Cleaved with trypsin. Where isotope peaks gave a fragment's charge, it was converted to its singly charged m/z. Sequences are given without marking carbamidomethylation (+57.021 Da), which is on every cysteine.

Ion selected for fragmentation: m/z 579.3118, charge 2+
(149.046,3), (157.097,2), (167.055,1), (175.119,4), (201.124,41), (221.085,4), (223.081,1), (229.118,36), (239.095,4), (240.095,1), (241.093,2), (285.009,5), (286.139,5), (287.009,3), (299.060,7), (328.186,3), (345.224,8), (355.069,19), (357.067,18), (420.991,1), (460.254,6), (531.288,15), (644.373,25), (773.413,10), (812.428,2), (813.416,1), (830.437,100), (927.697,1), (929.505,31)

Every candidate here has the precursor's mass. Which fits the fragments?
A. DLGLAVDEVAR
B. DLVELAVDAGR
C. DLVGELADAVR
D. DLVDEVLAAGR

Answer: C
b and y ions matched: 5 for A, 5 for B, 10 for C and 5 for D.

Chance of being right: 99%
Fragment annotation:
- 175.119: y1
- 345.224: y3
- 460.254: y4
- 531.288: y5
- 644.373: y6
- 773.413: y7
- 830.437: y8
- 929.505: y9
- 229.118: b2
- 328.186: b3
- 812.428: y8-18
- 813.416: y8-17
- 201.124: a2
- 157.097: int. VG
- 286.139: int. VGE